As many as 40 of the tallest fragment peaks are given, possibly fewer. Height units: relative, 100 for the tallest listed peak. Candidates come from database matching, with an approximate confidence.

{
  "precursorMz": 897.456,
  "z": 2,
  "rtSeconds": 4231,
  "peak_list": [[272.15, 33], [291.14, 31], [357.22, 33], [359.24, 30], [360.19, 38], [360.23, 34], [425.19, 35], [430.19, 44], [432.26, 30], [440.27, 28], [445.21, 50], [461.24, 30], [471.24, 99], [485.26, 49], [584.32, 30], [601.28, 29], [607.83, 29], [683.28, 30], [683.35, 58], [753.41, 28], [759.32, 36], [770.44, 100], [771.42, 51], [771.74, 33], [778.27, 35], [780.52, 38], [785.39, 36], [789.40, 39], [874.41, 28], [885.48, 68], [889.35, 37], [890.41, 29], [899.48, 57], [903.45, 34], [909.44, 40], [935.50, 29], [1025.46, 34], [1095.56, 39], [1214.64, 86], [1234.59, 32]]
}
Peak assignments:
360.23 b(3)
770.44 y(7)
885.48 y(8)
909.44 b(7)
Candidate peptides: {"VFIAEWYDPNASLLR": 0.55}

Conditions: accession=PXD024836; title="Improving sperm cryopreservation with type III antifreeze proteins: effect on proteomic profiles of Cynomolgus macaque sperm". The sample: organism: Macaca fascicularis; material: sperm. Peptides were produced with trypsin as the protease. The instrument in this experiment was timsTOF Pro.